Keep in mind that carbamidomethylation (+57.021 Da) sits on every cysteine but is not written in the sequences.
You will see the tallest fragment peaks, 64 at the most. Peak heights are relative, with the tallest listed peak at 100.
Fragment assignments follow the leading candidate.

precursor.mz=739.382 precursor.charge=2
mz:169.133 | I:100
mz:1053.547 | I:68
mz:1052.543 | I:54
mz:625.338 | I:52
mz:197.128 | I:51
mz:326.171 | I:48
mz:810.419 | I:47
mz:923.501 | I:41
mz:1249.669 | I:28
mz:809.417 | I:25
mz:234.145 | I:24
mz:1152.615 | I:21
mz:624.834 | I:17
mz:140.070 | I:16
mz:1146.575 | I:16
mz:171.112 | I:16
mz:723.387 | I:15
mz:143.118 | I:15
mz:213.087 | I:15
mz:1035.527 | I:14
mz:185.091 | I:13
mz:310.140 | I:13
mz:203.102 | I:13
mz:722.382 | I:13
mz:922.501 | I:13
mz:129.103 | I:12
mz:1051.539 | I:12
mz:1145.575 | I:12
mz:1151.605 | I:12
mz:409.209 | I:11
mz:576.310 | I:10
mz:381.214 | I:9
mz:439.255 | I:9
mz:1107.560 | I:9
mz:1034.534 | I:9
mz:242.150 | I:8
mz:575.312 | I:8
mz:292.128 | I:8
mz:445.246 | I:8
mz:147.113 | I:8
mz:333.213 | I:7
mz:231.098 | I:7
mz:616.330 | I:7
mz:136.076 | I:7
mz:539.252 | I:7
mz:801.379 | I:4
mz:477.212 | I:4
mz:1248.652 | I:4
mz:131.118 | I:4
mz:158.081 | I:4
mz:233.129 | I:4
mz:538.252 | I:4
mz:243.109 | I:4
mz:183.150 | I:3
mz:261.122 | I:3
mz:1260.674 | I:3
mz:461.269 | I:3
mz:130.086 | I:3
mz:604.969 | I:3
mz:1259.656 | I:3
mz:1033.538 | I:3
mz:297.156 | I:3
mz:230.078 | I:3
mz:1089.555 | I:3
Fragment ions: y1 147.113 | y2 234.145 | y3 333.213 | y4 461.269 | y5 575.312 | y6 722.382 | y7 809.417 | y8 922.501 | y9 1051.539 | b2 231.098 | y1-18 129.103 | y1-17 130.086 | y9-18 1033.538 | b2-18 213.087 | b3-18 310.140 | b4-18 409.209 | b5-18 538.252 | a2 203.102
Candidates:
1. ETPVELSFNQVSK | very high, 99%
PTMs: none; Chemical formula: C65H104N16O23; Calculated monoisotopic mass: 1476.7460 Da; Bond coverage: 10 of 12; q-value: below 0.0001

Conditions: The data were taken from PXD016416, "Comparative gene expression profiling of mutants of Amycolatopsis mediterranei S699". Sample species: Amycolatopsis mediterranei S699. The sample: material: cells. The protease used was trypsin. Tandem mass spectra were obtained on Q Exactive.